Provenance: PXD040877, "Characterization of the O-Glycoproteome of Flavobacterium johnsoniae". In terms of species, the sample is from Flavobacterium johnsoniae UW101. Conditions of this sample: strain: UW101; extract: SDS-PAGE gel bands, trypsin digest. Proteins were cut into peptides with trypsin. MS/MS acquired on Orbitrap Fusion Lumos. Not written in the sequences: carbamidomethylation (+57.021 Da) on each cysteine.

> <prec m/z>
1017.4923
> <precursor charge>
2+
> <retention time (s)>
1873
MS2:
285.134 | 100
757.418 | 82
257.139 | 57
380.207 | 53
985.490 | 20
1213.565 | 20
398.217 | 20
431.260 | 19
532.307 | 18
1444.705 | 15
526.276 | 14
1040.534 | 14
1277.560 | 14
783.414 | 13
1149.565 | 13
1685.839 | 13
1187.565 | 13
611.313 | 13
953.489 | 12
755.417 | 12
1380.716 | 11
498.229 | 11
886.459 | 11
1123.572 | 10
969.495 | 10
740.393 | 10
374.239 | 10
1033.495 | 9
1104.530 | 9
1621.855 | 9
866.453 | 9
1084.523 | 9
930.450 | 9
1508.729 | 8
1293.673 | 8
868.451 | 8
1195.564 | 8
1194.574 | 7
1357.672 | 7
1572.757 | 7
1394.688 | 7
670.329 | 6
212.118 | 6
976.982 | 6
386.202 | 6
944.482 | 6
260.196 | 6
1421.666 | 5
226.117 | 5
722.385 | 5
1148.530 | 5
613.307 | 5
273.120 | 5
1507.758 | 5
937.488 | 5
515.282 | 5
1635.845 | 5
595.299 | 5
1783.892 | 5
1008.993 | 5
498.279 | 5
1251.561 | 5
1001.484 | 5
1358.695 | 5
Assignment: HFLQSGLM[Oxidation]AM[Oxidation]EPQTGNIK
Est. probability: 99%
Modifications: oxidation on M8 and oxidation on M10 | Chemical formula: C87H140N24O28S2 | Backbone bonds with an ion: 14 of 17 | Protein: Candidate bifunctional family GT51 beta-glycosyltransferase/PBP transpeptidase (Candidate murein polymerase) Glycosyltransferase family 51 (Fjoh_0889, A5FLJ8) | Residues: 421-438 | Neutral mass: 2032.970 Da
Peak labels: 260.196 [y_2]; 374.239 [y_3]; 431.260 [y_4]; 532.307 [y_5]; 757.418 [y_7]; 886.459 [y_8]; 1033.495 [y_9]; 1104.530 [y_10]; 1251.561 [y_11]; 1421.666 [y_13]; 285.134 [b_2]; 398.217 [b_3]; 526.276 [b_4]; 613.307 [b_5]; 670.329 [b_6]; 783.414 [b_7]; 930.450 [b_8]; 1001.484 [b_9]; 1148.530 [b_10]; 1277.560 [b_11]; 515.282 [y_5-NH3]; 740.393 [y_7-NH3]; 868.451 [y_8-H2O]; 969.495 [y_9-CH4SO]; 1040.534 [y_10-CH4SO]; 1187.565 [y_11-CH4SO]; 1357.672 [y_13-CH4SO]; 1444.705 [y_14-CH4SO]; 1572.757 [y_15-CH4SO]; 1685.839 [y_16-CH4SO]; 380.207 [b_3-H2O]; 595.299 [b_5-H2O]; 866.453 [b_8-CH4SO]; 937.488 [b_9-CH4SO]; 1084.523 [b_10-CH4SO]; 1213.565 [b_11-CH4SO]; 257.139 [a_2]; 498.279 [a_4]; 755.417 [a_7]; 985.490 [parent-CH4SO 2+]; 226.117 [int(PQ)]; 273.120 [int(QSG)]; 386.202 [int(LQSG)]; 498.229 [int(PQTGN)]; 611.313 [int(PQTGNI)]